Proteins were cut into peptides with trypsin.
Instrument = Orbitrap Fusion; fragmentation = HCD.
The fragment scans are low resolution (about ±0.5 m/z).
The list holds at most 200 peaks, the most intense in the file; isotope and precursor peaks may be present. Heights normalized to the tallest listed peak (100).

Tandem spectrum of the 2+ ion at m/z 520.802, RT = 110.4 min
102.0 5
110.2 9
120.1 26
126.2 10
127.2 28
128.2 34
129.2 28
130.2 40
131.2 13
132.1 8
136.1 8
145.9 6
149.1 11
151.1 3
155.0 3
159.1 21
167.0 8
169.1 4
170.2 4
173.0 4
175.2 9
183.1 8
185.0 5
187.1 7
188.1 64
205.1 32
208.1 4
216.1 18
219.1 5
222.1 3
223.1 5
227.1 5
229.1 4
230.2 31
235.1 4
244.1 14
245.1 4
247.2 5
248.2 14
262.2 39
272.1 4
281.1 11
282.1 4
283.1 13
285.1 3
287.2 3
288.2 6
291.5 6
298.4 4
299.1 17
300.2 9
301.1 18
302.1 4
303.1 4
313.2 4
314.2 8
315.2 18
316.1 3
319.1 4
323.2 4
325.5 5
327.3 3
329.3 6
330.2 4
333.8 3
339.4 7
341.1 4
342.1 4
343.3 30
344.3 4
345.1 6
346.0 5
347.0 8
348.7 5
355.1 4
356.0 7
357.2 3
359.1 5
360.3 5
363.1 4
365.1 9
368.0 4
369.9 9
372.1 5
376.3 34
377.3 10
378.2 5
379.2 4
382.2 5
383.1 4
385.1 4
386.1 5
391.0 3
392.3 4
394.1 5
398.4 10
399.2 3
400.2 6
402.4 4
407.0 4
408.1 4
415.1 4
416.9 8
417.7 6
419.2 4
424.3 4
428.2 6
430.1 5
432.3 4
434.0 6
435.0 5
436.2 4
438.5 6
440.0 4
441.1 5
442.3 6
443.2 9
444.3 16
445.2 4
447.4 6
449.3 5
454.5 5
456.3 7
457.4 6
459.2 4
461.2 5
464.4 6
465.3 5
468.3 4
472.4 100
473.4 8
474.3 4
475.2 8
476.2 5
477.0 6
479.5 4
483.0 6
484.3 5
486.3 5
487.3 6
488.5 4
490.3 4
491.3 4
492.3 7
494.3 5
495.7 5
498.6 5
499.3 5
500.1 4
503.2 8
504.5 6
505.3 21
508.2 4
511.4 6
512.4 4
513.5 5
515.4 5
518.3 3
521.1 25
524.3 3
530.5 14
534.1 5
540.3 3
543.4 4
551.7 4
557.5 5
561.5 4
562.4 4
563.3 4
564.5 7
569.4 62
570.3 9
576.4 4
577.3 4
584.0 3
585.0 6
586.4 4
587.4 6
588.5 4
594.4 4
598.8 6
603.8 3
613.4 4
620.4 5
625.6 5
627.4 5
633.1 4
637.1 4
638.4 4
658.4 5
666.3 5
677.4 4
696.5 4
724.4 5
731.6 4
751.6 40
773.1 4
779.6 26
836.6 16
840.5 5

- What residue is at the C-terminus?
  Residue: tryptophan (W).

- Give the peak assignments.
  205.1 y1 +W, 262.2 y2 +G, 343.3 b1 +[TMT6plex]-I, 779.6 b5, 836.6 b6 +G, 244.1 y2-18, 315.2 a1, 444.3 a2, 472.4 y4 or b2, 569.4 y5 or b3, 159.1 Imm-W

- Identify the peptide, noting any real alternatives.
  [TMT6plex]-IEPPLGW (highly likely)

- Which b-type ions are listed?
  b1, b5 and b6.

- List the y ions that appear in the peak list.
  y1 and y2.

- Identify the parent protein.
  BOS complex subunit NOMO1 (NOMO1, Q15155), residues 92 to 98 (other genes whose proteins hold it: 2).